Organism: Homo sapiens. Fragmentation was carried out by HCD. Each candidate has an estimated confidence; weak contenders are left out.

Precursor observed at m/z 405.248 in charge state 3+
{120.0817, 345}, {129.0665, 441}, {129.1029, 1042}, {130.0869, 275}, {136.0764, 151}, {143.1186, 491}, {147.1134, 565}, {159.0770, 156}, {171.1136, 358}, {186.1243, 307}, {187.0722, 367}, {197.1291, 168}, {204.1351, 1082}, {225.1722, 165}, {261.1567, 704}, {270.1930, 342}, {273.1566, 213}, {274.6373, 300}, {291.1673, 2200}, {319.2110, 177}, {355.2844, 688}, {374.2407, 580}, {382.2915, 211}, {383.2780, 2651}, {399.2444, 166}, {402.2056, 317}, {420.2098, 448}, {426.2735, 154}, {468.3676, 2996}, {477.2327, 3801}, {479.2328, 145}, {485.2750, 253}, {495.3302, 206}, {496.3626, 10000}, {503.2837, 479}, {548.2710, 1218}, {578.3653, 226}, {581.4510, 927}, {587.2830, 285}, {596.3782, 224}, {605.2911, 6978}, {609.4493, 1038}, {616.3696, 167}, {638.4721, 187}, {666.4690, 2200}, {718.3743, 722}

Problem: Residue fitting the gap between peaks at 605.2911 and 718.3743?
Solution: Observed 113.0832, residue mass 113.0841, matched to leucine or isoleucine (L/I).

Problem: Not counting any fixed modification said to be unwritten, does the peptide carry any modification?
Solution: No, none.

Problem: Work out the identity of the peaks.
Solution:
* 129.0665 = internal-GA
* 129.1029 = y1-H2O
* 130.0869 = y1-NH3
* 143.1186 = internal-LG-CO
* 147.1134 = y1
* 159.0770 = internal-GE-CO
* 171.1136 = internal-LG
* 186.1243 = y2-H2O
* 187.0722 = internal-GE
* 204.1351 = y2
* 270.1930 = b2
* 273.1566 = y3-H2O
* 274.6373 = y6++
* 291.1673 = y3
* 355.2844 = a3
* 383.2780 = b3
* 399.2444 = parent-H2O+++
* 420.2098 = y4
* 468.3676 = a4
* 477.2327 = y5
* 496.3626 = b4
* 548.2710 = y6
* 581.4510 = a5
* 587.2830 = y7-H2O
* 605.2911 = y7
* 609.4493 = b5
* 638.4721 = a6
* 666.4690 = b6
* 718.3743 = y8

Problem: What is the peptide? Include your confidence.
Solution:
#1 RLLLLGAGESGK, near certain

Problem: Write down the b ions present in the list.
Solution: b2, b3, b4, b5 and b6.

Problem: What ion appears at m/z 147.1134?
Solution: Peak at m/z 147.1134, assigned y1: the last residue (K), charge 1+.

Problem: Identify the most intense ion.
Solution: m/z 496.3626 is due to b4, that is, the first 4 residues (RLLL), charge 1+.

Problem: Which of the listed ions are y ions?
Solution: y1, y2, y3, y4, y5, y6, y7 and y8.